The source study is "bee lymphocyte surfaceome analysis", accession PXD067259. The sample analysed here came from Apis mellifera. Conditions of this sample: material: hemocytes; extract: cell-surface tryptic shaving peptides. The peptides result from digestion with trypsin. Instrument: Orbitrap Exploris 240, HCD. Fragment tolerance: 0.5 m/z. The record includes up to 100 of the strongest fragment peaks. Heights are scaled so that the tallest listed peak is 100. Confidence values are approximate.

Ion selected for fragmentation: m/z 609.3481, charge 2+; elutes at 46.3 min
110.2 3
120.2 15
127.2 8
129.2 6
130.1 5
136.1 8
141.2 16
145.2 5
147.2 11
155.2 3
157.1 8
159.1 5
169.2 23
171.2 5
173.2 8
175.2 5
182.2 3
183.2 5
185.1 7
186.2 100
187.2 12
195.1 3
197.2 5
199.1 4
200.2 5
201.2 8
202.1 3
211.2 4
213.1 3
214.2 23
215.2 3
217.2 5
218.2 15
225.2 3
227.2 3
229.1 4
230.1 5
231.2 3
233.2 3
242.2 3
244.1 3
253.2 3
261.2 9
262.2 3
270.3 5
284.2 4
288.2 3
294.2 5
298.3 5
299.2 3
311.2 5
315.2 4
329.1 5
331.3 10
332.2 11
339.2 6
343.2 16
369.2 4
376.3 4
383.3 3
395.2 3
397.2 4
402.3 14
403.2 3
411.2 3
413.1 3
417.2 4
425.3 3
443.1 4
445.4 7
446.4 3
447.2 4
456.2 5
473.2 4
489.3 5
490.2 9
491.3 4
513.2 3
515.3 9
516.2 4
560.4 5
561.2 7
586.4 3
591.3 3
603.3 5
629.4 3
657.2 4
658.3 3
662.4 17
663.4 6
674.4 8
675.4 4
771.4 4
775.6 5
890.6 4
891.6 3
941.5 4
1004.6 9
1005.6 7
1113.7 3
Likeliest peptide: NVNDIFLAIAK
Certainty: 99%
Close rivals: n/a
Error: +0.1 ppm
Bond coverage: 9 of 10
Source protein: small monomeric GTPase (LOC100577764, A0A7M7L992)
Taxon: Apis mellifera
Neutral mass: 1216.682 Da
Assigned peaks: imm(F) (120.2) | y(1) (147.2) | a(2) (186.2) | b(2)-NH3 (197.2) | y(2)-H2O (200.2) | y(2)-NH3 (201.2) | b(2) (214.2) | y(2) (218.2) | b(3)-NH3 (311.2) | y(3) (331.3) | y(6)++ (332.2) | y(4) (402.3) | y(4) 13C (403.2) | b(4)-H2O (425.3) | b(4) (443.1) | y(5) (515.3) | y(6) (662.4) | y(6) 13C (663.4) | y(7) (775.6) | y(8) (890.6) | y(9) (1004.6) | y(9) 13C (1005.6)